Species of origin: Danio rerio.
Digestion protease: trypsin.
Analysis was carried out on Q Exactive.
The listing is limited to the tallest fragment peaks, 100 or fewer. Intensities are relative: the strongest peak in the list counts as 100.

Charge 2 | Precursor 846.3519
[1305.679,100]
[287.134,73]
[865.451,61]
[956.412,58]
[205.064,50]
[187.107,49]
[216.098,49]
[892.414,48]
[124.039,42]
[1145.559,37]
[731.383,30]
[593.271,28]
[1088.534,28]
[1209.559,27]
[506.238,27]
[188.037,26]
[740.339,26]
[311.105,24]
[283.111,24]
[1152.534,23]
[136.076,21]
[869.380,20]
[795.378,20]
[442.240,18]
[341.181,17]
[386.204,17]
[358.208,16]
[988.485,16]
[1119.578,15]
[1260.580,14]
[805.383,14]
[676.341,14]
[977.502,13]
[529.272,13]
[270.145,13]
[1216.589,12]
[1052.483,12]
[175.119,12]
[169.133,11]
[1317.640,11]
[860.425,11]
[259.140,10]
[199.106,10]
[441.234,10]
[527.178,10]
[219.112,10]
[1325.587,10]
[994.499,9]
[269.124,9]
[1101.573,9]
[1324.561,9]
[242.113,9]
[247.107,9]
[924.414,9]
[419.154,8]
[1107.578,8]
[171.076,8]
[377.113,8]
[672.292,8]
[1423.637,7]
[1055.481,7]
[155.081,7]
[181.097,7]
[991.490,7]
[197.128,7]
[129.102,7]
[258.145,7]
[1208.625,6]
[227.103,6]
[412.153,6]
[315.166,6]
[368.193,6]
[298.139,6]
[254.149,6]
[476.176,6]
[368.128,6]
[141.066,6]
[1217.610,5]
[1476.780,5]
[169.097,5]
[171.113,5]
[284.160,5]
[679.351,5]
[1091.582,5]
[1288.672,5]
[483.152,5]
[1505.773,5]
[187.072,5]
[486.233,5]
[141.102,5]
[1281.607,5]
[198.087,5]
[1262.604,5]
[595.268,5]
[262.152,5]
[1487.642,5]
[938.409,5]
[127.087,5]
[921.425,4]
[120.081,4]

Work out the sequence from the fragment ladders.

The precursor at m/z 846.3519, charge 2+, has a neutral mass of 1690.689 Da.

In the y series, reading runs from the C-terminus and begins at water plus a proton (19.018):
y1 175.119: +156.101 = R
y2 262.152: +87.033 = S
y4 506.238: +244.086 = a mass that would fit D + E, or M(+15.99) + P
y5 593.271: +87.033 = S
y6 740.339: +147.068 = F
y7 869.380: +129.041 = E
y8 956.412: +87.032 = S
y9 1055.481: +99.069 = V
y10 1152.534: +97.053 = P
y11 1209.559: +57.025 = G
y13 1487.642: +278.083 = a mass that would fit D + Y, or M + M(+15.99)
Last y ion to whole peptide (MH+): 204.05 = a mass that would fit G + M(+15.99)

The b ladder begins at 1.007 (a proton) and is read from the N-terminus:
b2 205.064: +204.057 = a mass that would fit G + M(+15.99)
b3 368.128: +163.064 = Y
b4 483.152: +115.024 = D

So far the sequence reads [gap 204.057]YDGPVSEFS[gap 244.086]SR, with masses in place of the unread parts.

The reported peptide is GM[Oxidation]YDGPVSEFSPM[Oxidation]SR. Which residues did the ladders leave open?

204.057 Da is GM[Oxidation], whose residues add up to 204.057.
244.086 Da is PM[Oxidation], whose residues add up to 244.088.
Whole peptide: calculated 1690.697 Da, measured 1690.689.

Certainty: 0.90
Explained peaks: 956.412 (y8), 205.064 (b2), 892.414 (y8-CH4SO), 1145.559 (y11-CH4SO), 593.271 (y5), 1088.534 (y10-CH4SO), 1209.559 (y11), 506.238 (y4), 740.339 (y6), 1152.534 (y10), 136.076 (immonium Y), 869.380 (y7), 442.240 (y4-CH4SO), 341.181 (internal GPVS), 1260.580 (y12-CH4SO), 805.383 (y7-CH4SO), 676.341 (y6-CH4SO), 529.272 (y5-CH4SO), 175.119 (y1), 419.154 (b4-CH4SO), 1055.481 (y9), 254.149 (internal GPV), 476.176 (b5-CH4SO), 368.128 (b3), 141.066 (b2-CH4SO), 284.160 (internal PVS), 483.152 (b4), 262.152 (y2), 1487.642 (y13), 938.409 (y8-H2O), 120.081 (immonium F)